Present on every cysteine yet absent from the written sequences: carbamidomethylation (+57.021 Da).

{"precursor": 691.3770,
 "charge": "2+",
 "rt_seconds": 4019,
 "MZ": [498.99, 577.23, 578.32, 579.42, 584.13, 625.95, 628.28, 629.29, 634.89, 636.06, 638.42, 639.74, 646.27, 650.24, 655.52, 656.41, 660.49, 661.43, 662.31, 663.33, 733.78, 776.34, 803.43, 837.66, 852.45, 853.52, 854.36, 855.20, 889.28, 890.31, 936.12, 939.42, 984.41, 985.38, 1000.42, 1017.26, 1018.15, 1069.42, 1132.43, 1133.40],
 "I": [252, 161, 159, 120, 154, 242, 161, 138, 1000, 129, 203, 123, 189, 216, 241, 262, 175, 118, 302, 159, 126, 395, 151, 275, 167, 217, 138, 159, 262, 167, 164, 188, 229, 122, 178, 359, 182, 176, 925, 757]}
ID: IK[+8.0142]DQLNYWSAK[+8.0142] - 99%
Molecular formula: C51[13C]12H96N12[15N]4O18 | Calculated mass: 1380.7372 Da | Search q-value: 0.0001 | Organism: Homo sapiens | Order not fixed by the main ion series: S9-K11
Peak assignments: y4 (498.99) | y10++ (634.89) | y5 (662.31) | y5 iso1 (663.33) | y6 (776.34) | y7 (889.28) | y7 iso1 (890.31) | y8-NH3 (1000.42) | y8 (1017.26) | y8 iso1 (1018.15) | b8 (1069.42) | y9 (1132.43) | y9 iso1 (1133.40)

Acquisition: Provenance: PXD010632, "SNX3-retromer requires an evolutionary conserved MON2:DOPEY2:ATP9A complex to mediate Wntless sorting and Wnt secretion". organism=Homo sapiens. The study identifies interaction partners of the retromer-associated sorting nexin SNX3 in human cells to understand how SNX3-retromer sorts the Wnt chaperone Wntless. GFP, GFP-SNX3 and GFP-SNX12 expressing RPE-1 cells were SILAC-labelled, immunoisolated with GFP traps, pooled and analysed together in one multiplexed LC-MS/MS dataset. Conditions of this sample: strain: RPE-1; material: cell lysate; extract: GFP nanotrap immunoprecipitation; silac channels: GFP (light), GFP-SNX3 (medium), GFP-SNX12 (heavy). Enzyme used for proteolysis: trypsin. The mass spectrometer used was LTQ Orbitrap Velos, with CID as the fragmentation method. Fragment m/z values are accurate only to about 0.5.